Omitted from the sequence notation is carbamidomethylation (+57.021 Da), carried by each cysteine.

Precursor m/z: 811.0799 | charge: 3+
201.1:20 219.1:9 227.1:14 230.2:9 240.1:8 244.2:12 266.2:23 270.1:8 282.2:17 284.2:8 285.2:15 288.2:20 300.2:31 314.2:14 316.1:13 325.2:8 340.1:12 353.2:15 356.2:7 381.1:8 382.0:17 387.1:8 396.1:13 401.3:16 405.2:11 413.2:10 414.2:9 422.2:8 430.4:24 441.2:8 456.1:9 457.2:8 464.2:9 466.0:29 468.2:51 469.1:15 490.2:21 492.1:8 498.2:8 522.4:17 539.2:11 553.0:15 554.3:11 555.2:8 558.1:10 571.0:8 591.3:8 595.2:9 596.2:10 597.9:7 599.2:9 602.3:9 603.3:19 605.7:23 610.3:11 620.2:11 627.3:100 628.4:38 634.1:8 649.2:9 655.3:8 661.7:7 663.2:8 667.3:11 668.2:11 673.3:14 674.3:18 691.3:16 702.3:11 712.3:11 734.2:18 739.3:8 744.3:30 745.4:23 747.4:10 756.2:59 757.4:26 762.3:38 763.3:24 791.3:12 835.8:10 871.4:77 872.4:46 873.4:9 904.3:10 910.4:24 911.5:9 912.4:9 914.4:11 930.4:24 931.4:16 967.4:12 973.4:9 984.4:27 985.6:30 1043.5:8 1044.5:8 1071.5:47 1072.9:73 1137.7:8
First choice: QTGYGIAAPALADMSLDEPEIIR
Estimated probability: 99%
Competing matches: none
Mods: none
Chemical formula: C106H171N27O36S
Backbone bonds with an ion: 12 of 22
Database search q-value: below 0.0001
Observed mass: 2430.218 Da
Order not shown by the fragments: Q1-I6, P9-A10, A12-M14, P19-E20, I22-R23
Identified fragments: 270.1 -> y2-H2O | 288.2 -> y2 | 314.2 -> y5^2 | 401.3 -> y3 | 422.2 -> a4 | 522.4 -> b11^2 | 610.3 -> y5-NH3 | 620.2 -> b6 | 627.3 -> y5 | 628.4 -> y5 iso1 | 673.3 -> b7-H2O | 691.3 -> b7 | 739.3 -> y6-NH3 | 744.3 -> b8-H2O | 756.2 -> y6 | 757.4 -> y6 iso1 | 762.3 -> b8 | 763.3 -> b8 iso1 | 835.8 -> y15^2 | 871.4 -> y7 | 872.4 -> y7 iso1 | 912.4 -> b10-H2O | 930.4 -> b10 | 931.4 -> b10 iso1 | 984.4 -> y8 | 1043.5 -> b11 | 1071.5 -> y9 | 1072.9 -> y20^2 or b21^2

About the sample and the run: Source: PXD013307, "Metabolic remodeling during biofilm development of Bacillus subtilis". The sample was prepared from Bacillus subtilis subsp. subtilis NCIB 3610 = ATCC 6051 = DSM 10. Sample conditions: strain: NCIB 3610; material: pellicle biofilm cells; time: 32 h. Proteolysis: trypsin. Spectra were acquired by HCD fragmentation. Fragment tolerance: 0.5 m/z.